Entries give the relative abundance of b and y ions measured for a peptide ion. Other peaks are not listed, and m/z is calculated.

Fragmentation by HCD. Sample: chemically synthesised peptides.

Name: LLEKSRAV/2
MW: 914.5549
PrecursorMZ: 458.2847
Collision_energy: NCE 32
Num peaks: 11
118.086 5 y1
227.175 19 b2
280.679 4 y5^2
345.201 8 y6^2
356.218 3 b3
364.227 3 b6^2
401.743 34 y7^2
432.257 22 y4
560.352 40 y5
689.394 100 y6
802.478 20 y7

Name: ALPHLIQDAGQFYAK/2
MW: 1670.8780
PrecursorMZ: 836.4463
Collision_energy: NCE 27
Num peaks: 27
147.113 4 y1
185.128 2 b2
218.150 5 y2
381.213 4 y3
419.240 8 b4
528.282 4 y4
532.324 11 b5
572.809 1 b11^2
645.408 6 b6
656.340 1 y5
695.859 6 y12^2
713.362 4 y6
744.386 100 y13^2
773.467 2 b7
784.399 8 y7
800.928 1 y14^2
888.494 3 b8
899.426 7 y8
959.531 1 b9
1027.484 10 y9
1140.568 17 y10
1253.652 12 y11
1291.679 2 b12
1390.711 4 y12
1454.743 2 b13
1487.764 2 y13
1525.780 1 b14

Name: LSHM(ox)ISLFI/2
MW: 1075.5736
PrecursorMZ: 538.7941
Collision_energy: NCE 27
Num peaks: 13
132.102 64 y1
201.123 7 b2
279.170 100 y2
338.182 5 b3
343.171 9 b6^2
399.713 7 b7^2
473.247 6 b8^2
485.218 22 b4
598.302 32 b5
685.334 47 b6
798.418 92 b7
945.486 55 b8
963.497 1 y8

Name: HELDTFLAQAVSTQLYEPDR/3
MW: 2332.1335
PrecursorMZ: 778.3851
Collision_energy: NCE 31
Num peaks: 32
175.119 47 y1
267.109 12 b2
372.172 7 b6^2
380.193 4 b3
387.199 97 y3
428.714 65 b7^2
464.232 70 b8^2
495.220 6 b4
516.241 64 y4
528.261 25 b9^2
563.780 81 b10^2
596.267 16 b5
613.314 14 b11^2
656.830 5 b12^2
679.305 82 y5
743.336 89 b6
792.389 57 y6
827.925 5 b15^2
856.420 85 b7
869.444 11 y15^2
909.457 7 b16^2
920.447 35 y7
927.457 44 b8
1021.495 39 y8
1022.505 16 b18^2
1055.516 25 b9
1098.545 5 y19^2
1108.527 100 y9
1126.553 43 b10
1207.595 35 y10
1225.621 21 b11
1278.632 19 y11

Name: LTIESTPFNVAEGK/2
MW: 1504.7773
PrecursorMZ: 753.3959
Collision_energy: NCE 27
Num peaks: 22
147.113 2 y1
204.134 12 y2
215.139 39 b2
328.223 3 b3
333.177 6 y3
404.214 16 y4
431.227 7 y8^2
457.266 15 b4
503.282 5 y5
544.298 3 b5
589.788 1 y11^2
617.325 6 y6
645.345 2 b6
646.330 8 y12^2
764.394 3 y7
861.446 100 y8
962.494 26 y9
1049.526 59 y10
1102.578 1 b10
1178.569 43 y11
1291.653 17 y12
1392.701 2 y13

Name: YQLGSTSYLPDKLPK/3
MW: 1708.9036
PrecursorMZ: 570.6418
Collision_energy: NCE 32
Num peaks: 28
147.113 6 y1
243.176 1 y4^2
244.166 59 y2
292.129 75 b2
349.216 27 y6^2
357.250 10 y3
405.213 6 b3
405.758 3 y7^2
462.235 2 b4
485.345 16 y4
530.805 5 y9^2
549.267 1 b5
581.329 8 y10^2
600.372 6 y5
624.845 8 y11^2
650.314 1 b6
653.356 25 y12^2
697.424 100 y6
709.898 36 y13^2
737.346 4 b7
773.927 3 y14^2
810.508 22 y7
900.410 2 b8
973.572 11 y8
1060.604 11 y9
1161.651 3 y10
1248.683 1 y11
1305.705 3 y12

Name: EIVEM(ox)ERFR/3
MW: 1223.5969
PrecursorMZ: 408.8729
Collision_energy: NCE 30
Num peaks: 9
175.119 10 y1
239.648 10 y3^2
243.134 4 b2
304.169 6 y4^2
322.187 8 y2
377.687 25 y5^2
442.208 96 y6^2
491.742 100 y7^2
548.284 4 y8^2

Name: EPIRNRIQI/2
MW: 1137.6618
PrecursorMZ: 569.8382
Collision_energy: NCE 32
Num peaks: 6
260.160 4 y2
383.720 7 b6^2
440.262 4 b7^2
504.291 29 b8^2
505.317 100 y8^2
643.389 7 y5

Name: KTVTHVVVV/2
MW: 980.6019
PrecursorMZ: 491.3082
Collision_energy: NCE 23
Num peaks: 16
118.086 6 y1
217.155 34 y2
284.166 2 b5^2
316.223 3 y3
333.700 13 b6^2
383.235 60 b7^2
430.266 1 b4
432.769 100 b8^2
552.350 2 y5
567.325 6 b5
653.398 1 y6
666.393 17 b6
752.466 2 y7
765.462 47 b7
853.514 6 y8
864.530 9 b8

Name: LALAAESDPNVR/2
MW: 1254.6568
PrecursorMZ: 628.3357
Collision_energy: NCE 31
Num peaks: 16
175.119 27 y1
185.128 72 b2
274.187 4 y2
298.213 42 b3
369.250 11 b4
440.287 3 b5
444.215 3 y8^2
485.283 100 y4
536.275 3 y10^2
600.310 11 y5
687.342 38 y6
816.385 43 y7
887.422 69 y8
958.459 54 y9
1071.543 12 y10
1142.580 5 y11

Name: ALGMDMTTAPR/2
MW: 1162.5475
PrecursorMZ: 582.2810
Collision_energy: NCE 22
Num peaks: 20
175.119 3 y1
185.128 46 b2
242.150 26 b3
272.172 24 y2
343.209 14 y3
373.190 11 b4
444.257 18 y4
461.710 3 y8^2
488.217 11 b5
490.220 11 y9^2
545.304 29 y5
546.762 17 y10^2
619.258 7 b6
676.345 20 y6
720.305 3 b7
791.372 54 y7
821.353 3 b8
892.390 5 b9
922.412 13 y8
979.434 100 y9

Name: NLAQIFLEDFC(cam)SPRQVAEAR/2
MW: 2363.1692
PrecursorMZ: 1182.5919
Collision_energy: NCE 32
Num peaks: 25
175.119 24 y1
228.134 23 b2
246.156 65 y2
299.171 14 b3
375.199 5 y3
427.230 21 b4
446.236 6 y4
540.314 18 b5
545.304 2 y5
660.828 100 y11^2
673.363 9 y6
687.382 9 b6
718.341 26 y12^2
800.466 2 b7
839.404 2 y14^2
912.939 5 y15^2
926.517 9 y8
929.509 3 b8
969.481 4 y16^2
1013.549 5 y9
1033.510 2 y17^2
1044.536 10 b9
1069.028 2 y18^2
1191.604 2 b10
1320.648 19 y11